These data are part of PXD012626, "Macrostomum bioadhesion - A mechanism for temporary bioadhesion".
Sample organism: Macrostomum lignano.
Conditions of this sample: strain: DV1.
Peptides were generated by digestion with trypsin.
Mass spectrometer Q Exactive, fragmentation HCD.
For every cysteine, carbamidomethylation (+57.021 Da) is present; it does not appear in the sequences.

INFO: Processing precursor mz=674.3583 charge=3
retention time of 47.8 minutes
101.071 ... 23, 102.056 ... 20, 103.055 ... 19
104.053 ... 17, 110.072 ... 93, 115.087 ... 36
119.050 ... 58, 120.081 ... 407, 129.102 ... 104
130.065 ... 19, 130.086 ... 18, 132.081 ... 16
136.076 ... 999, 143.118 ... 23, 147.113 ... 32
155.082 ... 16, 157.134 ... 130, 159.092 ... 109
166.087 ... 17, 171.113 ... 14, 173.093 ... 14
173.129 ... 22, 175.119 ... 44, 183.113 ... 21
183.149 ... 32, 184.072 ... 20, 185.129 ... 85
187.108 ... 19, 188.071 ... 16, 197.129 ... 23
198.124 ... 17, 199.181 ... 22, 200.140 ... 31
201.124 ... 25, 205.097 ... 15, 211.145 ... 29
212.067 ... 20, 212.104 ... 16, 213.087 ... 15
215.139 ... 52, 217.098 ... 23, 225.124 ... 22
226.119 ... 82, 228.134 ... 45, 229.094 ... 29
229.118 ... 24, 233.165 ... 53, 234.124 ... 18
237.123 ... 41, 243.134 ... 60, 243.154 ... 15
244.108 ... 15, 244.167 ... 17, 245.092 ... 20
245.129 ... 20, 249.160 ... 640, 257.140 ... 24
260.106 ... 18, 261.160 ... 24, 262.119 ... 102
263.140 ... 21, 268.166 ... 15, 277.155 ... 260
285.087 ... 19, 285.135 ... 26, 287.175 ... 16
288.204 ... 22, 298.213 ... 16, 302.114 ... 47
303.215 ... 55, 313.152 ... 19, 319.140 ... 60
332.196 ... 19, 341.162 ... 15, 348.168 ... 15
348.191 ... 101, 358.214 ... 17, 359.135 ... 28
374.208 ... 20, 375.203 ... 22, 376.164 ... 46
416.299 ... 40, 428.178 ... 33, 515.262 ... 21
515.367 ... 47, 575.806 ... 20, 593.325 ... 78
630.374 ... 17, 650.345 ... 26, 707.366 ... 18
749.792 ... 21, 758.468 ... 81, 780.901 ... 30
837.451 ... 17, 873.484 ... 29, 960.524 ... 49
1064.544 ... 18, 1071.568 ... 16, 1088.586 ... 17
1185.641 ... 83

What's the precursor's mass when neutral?
2020.053 Da, i.e. (m/z − 1.00728) × 3.

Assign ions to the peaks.
imm. Q (101.071), imm. F (120.081), y1-H2O (129.102), y1-NH3 (130.086), imm. Y (136.076), y1 (147.113), int(LA-CO) (157.134), imm. W (159.092), int(LA) (185.129), int(PQ-CO) (198.124), y3-NH3++ (200.140), int(NP) (212.104), int(PQ) (226.119), int(NN) (229.094), int(LF-CO) (233.165), int(FN-CO) (234.124), int(GW) (244.108), a2 (249.160), int(LF) (261.160), int(FN) (262.119), b2 (277.155), int(LAL) (298.213), y2 (303.215), int(PQS) (313.152), int(ALF) (332.196), b3 (348.191), int(DGW) (359.135), int(LFN) (375.203), int(FNN) (376.164), y3 (416.299), int(PQSD) (428.178), y4 (515.367), y10++ (593.325), y11++ (650.345), y12++ (707.366), y6 (758.468), y13++ (780.901), y14++ (837.451), y8 (960.524), y9-NH3 (1071.568), y9 (1088.586), y10 (1185.641)

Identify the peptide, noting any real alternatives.
YLALFNNPQSDGWVIRK (prob. 99%)

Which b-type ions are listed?
b2 and b3.

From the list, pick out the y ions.
y1, y2, y3, y4, y6, y8, y9, y10, y11, y12, y13 and y14.